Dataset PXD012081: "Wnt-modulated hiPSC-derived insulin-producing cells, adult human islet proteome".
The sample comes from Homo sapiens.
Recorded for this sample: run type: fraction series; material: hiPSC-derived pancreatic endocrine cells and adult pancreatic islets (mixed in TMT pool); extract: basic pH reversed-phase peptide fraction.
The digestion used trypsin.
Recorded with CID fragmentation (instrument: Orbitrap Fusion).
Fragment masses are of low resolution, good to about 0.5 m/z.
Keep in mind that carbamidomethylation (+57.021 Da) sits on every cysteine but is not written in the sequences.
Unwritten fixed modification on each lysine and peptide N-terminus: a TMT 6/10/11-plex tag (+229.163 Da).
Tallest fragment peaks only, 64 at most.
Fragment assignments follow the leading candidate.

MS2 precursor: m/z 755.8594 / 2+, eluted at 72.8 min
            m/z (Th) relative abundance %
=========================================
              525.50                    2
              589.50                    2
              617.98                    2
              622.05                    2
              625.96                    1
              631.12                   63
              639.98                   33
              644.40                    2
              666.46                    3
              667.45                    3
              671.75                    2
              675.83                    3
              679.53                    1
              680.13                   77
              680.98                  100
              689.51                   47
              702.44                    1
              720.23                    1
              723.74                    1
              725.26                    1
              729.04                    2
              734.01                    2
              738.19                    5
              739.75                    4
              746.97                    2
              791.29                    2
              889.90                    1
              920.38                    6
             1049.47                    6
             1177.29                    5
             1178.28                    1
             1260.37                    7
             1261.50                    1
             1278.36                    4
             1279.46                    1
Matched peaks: b5 (791.29), b6 (920.38), b7 (1049.47), b8 (1177.29), b8 13C (1178.28), b9-H2O (1260.37), b9 (1278.36), b9 13C (1279.46)
ID: VGEEFEEQTVD (prob. 90%)
Elemental formula: C62[13C]4H100N13[15N]O26
Precursor error: +0.3 ppm
Backbone bonds with an ion: 5 of 10
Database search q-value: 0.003
Protein match: Cellular retinoic acid-binding protein 2 (CRABP2, P29373)
Protein's organism: Homo sapiens
Neutral mass: 1509.704 Da
Specificity: one end was not made by the enzyme
Order not fixed by the main ion series: V1-F5, V10-D11